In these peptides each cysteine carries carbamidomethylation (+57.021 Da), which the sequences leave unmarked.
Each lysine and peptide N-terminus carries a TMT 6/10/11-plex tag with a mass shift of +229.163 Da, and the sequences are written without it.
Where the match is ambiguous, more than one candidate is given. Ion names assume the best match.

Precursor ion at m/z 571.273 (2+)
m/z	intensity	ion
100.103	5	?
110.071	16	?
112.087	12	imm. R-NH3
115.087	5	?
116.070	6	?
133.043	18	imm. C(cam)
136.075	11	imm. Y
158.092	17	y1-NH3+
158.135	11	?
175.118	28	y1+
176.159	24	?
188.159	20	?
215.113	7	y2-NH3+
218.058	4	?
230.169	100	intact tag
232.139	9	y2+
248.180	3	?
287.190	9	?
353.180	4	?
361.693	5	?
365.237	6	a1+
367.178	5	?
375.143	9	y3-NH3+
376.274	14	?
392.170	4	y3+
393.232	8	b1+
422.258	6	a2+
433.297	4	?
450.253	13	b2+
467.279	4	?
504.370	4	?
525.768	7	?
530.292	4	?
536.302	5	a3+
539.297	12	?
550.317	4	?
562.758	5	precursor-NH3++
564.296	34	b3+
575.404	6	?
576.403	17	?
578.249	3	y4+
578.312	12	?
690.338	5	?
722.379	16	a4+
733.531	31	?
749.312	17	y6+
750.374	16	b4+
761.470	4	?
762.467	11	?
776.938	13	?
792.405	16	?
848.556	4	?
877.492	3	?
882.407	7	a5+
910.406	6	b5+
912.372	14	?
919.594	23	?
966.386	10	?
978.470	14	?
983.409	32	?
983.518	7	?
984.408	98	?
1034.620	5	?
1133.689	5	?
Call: YGNWCGR
P(correct): 99%
Modifications: only the fixed ones
Molecular formula: C47[13C]4H73N14[15N]O13S
Bonds covered: 6 of 6
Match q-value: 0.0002
Precursor neutral mass: 1140.531 Da
Stretches of unproven order: none

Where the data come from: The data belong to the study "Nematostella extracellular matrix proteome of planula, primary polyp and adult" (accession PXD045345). The sample comes from Nematostella vectensis. Sample details: material: decellularized mesoglea (extracellular matrix). Digest: trypsin. The mass spectrometer was Q Exactive.